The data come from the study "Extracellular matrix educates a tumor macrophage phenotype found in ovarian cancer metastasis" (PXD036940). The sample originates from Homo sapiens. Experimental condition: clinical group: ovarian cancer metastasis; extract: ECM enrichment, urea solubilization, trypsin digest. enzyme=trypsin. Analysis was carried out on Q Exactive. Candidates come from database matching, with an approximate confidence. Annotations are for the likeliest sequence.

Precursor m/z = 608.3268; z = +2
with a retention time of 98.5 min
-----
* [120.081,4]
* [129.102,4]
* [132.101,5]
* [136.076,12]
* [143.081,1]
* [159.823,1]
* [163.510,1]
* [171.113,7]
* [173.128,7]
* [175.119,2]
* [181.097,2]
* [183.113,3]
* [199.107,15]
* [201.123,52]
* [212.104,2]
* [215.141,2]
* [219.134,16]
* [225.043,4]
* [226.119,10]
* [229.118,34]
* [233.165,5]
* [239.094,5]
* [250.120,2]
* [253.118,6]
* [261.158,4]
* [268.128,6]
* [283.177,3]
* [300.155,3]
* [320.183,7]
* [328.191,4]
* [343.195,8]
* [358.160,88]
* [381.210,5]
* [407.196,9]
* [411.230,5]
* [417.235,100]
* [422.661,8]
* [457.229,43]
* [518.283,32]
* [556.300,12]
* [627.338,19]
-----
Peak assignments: y1 +L (132.101); y2 +S (219.134); y3 +T (320.183); y4 +P (417.235); y5 +T (518.283); b2 +DL (229.118); b3 +E (358.160); b4 +V (457.229); b5 +V (556.300); b6 +A (627.338); a2 (201.123); int. AA (143.081); int. VA (171.113); int. TP-H2O (181.097); int. TP (199.107); int. TPT (300.155); int. VAAT (343.195)
Assignment: DLEVVAATPTSL
Reliability: almost certain, 99%
Modified residues: none
Chemical formula: C53H90N12O20
Calculated monoisotopic mass: 1214.6394 Da
Error: -0.3 ppm
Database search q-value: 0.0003
Protein's organism: Homo sapiens
Neutral mass: 1214.639 Da
Cleavage: one end was not made by the enzyme